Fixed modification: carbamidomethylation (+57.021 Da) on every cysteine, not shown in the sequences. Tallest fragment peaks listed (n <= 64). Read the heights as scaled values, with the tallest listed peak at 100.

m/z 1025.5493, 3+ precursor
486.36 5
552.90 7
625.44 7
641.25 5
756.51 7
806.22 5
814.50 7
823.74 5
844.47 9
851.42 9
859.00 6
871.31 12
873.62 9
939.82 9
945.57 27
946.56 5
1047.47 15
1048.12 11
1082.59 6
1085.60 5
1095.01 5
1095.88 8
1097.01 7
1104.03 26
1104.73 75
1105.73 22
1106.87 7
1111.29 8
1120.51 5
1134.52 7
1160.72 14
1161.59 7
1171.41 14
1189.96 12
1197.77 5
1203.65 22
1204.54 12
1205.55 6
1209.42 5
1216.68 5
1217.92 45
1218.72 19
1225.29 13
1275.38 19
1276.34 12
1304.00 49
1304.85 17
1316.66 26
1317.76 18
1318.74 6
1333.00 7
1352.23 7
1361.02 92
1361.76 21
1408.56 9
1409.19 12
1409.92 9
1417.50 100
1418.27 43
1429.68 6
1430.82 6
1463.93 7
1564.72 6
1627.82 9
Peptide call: IQLNGDGGLLTYIEGTILVNPHMTITYK (confidence 99%)
Modified residues: none | Elemental formula: C139H224N34O42S | Monoisotopic mass: 3073.6158 Da | Explained intensity: 54% | Bonds covered: 16 of 27 | Protein: Type 2 DNA topoisomerase 6 subunit B (top6B, Q6MJB6) | Observed mass: 3073.626 Da | Residues whose order the peaks leave open: I1-Q2, G7-L9, Y12-I13, E14-T16, N20-H22, T24-I25, T26-K28
Fragment annotation: y26^2+ (1417.50); y25^2+ (1361.02); y24^2+ (1304.00); y22^2+ (1217.92); y26^3+ (945.57); y11 (1316.66); y19^2+ (1104.03); y10 (1203.65); y23^2+ (1275.38); y11 M+1 (1317.76); y18^2+ (1047.47); y10 M+1 (1204.54); b16-H2O (1627.82); b9-NH3 (851.42); b16-H2O^2+ (814.50); y6 (756.51); b25^2+ (1333.00); y9^2+ (552.90); y5 (625.44); y12 (1429.68); y15^2+ (859.00); b11 (1082.59); y12 M+1 (1430.82); b6 (641.25); b23-H2O^2+ (1216.68); b16^2+ (823.74)

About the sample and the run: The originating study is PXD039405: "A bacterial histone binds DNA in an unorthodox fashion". Experimental condition: organism: Bdellovibrio bacteriovorus; material: cells; extract: sucrose gradient top fraction (soluble cytosolic proteins); method: LTQ Orbitrap Velos, CID, 120 min stepped gradient. Proteolysis was carried out with trypsin. Fragmentation technique: CID. Low-resolution MS/MS; allow 0.5 m/z on fragment masses.